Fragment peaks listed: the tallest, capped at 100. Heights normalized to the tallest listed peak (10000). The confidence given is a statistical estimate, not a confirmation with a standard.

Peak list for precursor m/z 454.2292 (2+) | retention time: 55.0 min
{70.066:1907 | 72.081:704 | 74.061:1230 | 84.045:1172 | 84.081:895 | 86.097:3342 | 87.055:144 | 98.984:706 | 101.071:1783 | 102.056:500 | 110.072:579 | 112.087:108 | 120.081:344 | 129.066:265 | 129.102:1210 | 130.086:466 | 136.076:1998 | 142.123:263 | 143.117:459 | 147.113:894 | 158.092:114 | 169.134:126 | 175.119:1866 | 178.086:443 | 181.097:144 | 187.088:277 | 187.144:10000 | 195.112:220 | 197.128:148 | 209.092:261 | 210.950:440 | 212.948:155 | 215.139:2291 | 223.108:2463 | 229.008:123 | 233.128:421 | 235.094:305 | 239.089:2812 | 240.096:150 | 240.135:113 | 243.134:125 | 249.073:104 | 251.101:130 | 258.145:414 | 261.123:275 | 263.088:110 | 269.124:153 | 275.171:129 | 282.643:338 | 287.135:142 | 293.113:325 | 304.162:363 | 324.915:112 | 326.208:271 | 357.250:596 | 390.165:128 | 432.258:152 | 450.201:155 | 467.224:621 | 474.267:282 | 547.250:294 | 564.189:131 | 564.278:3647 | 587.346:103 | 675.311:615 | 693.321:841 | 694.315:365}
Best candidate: TLEPYER
Confidence: 99%
Elemental formula: C40H62N10O14 | Calculated monoisotopic mass: 906.4447 Da | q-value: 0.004 | Precursor neutral mass: 906.444 Da | Order not shown by the fragments: T1-L2
Labelled peaks: immonium P (70.066); a1 (74.061); immonium E-H2O (84.045); immonium L/I (86.097); immonium E (102.056); immonium R-NH3 (112.087); immonium Y (136.076); y1-NH3 (158.092); y1 (175.119); a2 (187.144); b2-H2O (197.128); b2 (215.139); internal-PY-CO (233.128); internal-LE (243.134); internal-PY (261.123); y4²⁺ (282.643); y2-NH3 (287.135); internal-YE (293.113); y2 (304.162); internal-EPY (390.165); y3-NH3 (450.201); y3 (467.224); y4-NH3 (547.250); y4 (564.278); y5-H2O (675.311); y5 (693.321)

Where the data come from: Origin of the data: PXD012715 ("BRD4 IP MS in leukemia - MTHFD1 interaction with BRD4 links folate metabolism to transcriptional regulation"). Species of origin: Homo sapiens. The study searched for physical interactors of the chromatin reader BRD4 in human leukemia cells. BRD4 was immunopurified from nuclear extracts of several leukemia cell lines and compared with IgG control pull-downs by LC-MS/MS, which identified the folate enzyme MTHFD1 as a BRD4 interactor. Sample conditions: material: nuclear extract of leukemia cells; treatment: anti-BRD4 pull-down; extract: BRD4 immunopurification, on-bead digest. The peptides result from digestion with trypsin. Fragment spectra were generated by HCD and measured on Q Exactive.